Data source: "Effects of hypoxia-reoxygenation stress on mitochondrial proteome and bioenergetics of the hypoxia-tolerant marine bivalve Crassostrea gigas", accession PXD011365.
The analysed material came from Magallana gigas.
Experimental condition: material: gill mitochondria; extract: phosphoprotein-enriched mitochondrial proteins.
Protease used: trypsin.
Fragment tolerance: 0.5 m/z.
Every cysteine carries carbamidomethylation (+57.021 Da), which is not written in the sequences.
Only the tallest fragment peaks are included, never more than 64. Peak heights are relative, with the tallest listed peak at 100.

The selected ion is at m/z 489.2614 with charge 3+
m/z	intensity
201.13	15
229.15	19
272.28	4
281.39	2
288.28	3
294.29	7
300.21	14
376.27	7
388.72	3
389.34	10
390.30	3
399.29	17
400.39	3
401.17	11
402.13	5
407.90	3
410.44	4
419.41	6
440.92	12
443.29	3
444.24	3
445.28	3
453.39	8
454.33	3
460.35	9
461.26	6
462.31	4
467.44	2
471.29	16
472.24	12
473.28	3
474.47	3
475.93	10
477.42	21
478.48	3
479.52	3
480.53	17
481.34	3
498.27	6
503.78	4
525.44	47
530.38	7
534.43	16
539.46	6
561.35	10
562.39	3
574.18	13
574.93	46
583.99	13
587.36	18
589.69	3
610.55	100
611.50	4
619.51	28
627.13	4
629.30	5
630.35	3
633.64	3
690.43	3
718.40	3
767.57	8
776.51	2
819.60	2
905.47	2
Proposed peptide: DLAVVMFETATLR (99%)
Modifications: none
Theoretical neutral mass: 1464.7647 Da
Explained intensity: 65%
Cleavages seen: 10 of 12
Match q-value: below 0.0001
Neutral mass: 1464.762 Da
Residues whose order the peaks leave open: D1-L2, L12-R13
Assigned peaks: 288.28: y2; 389.34: y3; 460.35: y4; 561.35: y5; 690.43: y6; 419.41: y7(2+); 534.43: y9(2+); 583.99: y10(2+); 619.51: y11(2+); 229.15: b2; 300.21: b3; 399.29: b4; 498.27: b5; 629.30: b6; 776.51: b7; 388.72: b7(2+); 905.47: b8; 453.39: b8(2+); 503.78: b9(2+); 539.46: b10(2+); 443.29: y4-NH3; 475.93: y8-H2O(2+); 525.44: y9-H2O(2+); 574.93: y10-H2O(2+); 610.55: y11-H2O(2+); 201.13: a2; 390.30: y3 iso1; 400.39: b4 iso1; 562.39: y5 iso1; 630.35: b6 iso1